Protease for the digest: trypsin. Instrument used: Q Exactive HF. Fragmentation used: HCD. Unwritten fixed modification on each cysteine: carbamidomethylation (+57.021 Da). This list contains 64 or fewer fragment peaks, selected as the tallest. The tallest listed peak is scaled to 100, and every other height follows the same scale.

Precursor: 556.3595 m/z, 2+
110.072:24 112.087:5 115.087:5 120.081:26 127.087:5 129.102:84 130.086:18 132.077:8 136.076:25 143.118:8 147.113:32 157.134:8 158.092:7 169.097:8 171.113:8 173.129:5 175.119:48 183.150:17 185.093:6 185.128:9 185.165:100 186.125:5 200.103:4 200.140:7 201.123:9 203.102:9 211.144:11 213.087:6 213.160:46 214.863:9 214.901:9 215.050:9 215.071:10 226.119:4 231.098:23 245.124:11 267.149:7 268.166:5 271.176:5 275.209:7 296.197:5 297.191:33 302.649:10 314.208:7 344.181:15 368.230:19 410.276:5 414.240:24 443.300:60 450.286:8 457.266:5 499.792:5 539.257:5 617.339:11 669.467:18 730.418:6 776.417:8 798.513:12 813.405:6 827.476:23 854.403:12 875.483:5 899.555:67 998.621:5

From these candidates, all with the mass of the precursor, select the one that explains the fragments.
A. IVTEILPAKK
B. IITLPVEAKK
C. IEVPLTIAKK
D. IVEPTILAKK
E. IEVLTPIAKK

A, which is IVTEILPAKK.

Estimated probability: 0.85
Could also be: IVTELLPAKK (confidence 0.15)
Identified fragments, taking the likeliest candidate:
- 129.102: y1-18
- 130.086: y1-17
- 147.113: y1
- 185.165: a2
- 213.160: b2
- 275.209: y2
- 296.197: b3-18
- 297.191: PAK internal
- 314.208: b3
- 344.181: TEI internal
- 410.276: LPAK internal
- 443.300: y4
- 450.286: y8^2+
- 457.266: TEIL internal
- 669.467: y6
- 798.513: y7
- 899.555: y8
- 998.621: y9